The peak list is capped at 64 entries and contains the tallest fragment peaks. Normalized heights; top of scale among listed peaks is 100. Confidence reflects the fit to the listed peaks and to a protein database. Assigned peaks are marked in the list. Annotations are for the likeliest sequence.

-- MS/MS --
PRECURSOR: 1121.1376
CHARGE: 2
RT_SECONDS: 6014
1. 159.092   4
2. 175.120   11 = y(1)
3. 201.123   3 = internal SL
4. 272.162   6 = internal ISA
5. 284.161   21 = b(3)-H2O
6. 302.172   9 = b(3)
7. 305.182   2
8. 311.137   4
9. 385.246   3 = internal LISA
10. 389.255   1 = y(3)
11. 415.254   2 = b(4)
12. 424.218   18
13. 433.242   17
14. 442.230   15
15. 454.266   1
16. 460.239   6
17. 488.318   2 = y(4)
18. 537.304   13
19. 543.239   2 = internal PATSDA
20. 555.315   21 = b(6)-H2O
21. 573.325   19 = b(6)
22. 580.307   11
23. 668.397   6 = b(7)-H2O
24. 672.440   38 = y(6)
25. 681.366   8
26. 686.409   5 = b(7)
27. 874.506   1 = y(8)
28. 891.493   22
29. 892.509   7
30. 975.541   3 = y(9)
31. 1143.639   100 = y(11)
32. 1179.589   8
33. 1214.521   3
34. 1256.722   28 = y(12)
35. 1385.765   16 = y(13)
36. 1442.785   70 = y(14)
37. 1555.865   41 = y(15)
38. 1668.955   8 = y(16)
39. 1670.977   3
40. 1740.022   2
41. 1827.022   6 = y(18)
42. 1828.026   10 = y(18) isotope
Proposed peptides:
  TSLISAILGELPATSDAIVTLR - almost certain
Modifications: none; Chemical formula: C99H173N25O33; Bonds covered: 14 of 21; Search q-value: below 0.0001; Neutral mass: 2240.261 Da

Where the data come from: Sample: Arabidopsis thaliana. The sample: strain: Col-0; material: roots; treatment: naphthyl acetic acid; dose: 5 µM; time: 3 days after treatment (17 days growth); medium: 0.3x Murashige and Skoog, 1% sucrose, liquid; extract: anti-GFP co-immunoprecipitation of crosslinked microsomes. Proteolysis was carried out with trypsin. Recorded on Q Exactive.